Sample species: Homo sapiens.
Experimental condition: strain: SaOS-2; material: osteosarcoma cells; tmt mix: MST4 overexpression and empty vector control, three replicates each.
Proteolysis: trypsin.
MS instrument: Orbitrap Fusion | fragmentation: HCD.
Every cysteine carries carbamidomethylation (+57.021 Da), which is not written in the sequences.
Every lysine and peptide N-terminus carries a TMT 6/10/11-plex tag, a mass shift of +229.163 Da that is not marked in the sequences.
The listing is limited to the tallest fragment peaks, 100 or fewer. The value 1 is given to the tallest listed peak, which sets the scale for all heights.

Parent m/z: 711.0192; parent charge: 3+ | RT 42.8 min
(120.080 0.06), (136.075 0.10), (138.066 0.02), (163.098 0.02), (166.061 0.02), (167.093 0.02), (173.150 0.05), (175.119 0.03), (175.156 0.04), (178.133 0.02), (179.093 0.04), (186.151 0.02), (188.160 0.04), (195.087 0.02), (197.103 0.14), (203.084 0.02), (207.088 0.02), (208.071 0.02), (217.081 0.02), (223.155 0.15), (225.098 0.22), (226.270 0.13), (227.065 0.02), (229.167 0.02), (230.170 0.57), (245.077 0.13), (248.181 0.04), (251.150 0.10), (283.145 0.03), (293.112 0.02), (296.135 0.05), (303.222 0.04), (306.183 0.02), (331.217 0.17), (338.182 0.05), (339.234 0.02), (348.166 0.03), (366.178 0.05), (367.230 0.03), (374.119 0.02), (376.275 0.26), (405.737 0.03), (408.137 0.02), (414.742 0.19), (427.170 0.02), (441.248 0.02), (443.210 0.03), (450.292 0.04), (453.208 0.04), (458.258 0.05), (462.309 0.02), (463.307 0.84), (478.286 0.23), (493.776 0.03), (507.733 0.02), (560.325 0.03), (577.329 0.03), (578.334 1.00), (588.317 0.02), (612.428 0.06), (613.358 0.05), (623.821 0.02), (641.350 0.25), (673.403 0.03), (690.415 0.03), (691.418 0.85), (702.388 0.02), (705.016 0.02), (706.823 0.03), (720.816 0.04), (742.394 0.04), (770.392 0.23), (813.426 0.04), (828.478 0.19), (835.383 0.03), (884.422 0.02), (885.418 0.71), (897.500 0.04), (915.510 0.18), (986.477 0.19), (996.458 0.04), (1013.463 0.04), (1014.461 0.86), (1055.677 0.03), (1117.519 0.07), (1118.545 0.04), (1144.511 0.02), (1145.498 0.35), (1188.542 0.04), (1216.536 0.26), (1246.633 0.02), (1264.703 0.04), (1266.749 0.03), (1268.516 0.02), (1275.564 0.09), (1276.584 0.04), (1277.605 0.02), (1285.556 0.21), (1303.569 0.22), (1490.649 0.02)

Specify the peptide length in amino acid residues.
The peptide is 14 residues long.

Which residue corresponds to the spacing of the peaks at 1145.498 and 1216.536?
The interval measures 71.038 and matches alanine (A), residue mass 71.037.

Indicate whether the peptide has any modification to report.
None to report.

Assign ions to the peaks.
120.080: Imm-F
136.075: Imm-Y
197.103: int. SH-CO
203.084: int. MA
207.088: int. SH-H2O
217.081: int. ED-CO
223.155: y(2)-H2O++
225.098: int. SH
227.065: int. ED-H2O
230.170: tag ion
245.077: int. ED
251.150: int. HL
293.112: int. YE
296.135: int. ASH
303.222: a(1)
331.217: b(1)
338.182: int. SHL
366.178: int. HLD
374.119: int. EDE
376.275: y(1)
405.737: y(5)-H2O++
408.137: int. YED
414.742: y(5)++
450.292: a(2)
453.208: int. SHLD
458.258: y(6)++
463.307: y(2)
478.286: b(2)
493.776: y(7)++
560.325: y(3)-H2O
578.334: y(3)
613.358: a(3)
623.821: y(9)++
641.350: b(3)
673.403: y(4)-H2O
691.418: y(4)
705.016: prec-H2O+++
720.816: b(10)++
742.394: a(4)
770.392: b(4)
828.478: y(5)
885.418: b(5)
897.500: y(6)-H2O
915.510: y(6)
996.458: b(6)-H2O
1014.461: b(6)
1145.498: b(7)
1188.542: a(8)
1216.536: b(8)
1246.633: y(9)
1285.556: b(9)-H2O
1303.569: b(9)

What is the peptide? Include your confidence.
TFYEDEMASHLDSK
Assignment confidence: 0.99

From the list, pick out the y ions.
y1, y2, y3, y4, y5, y6, y7 and y9.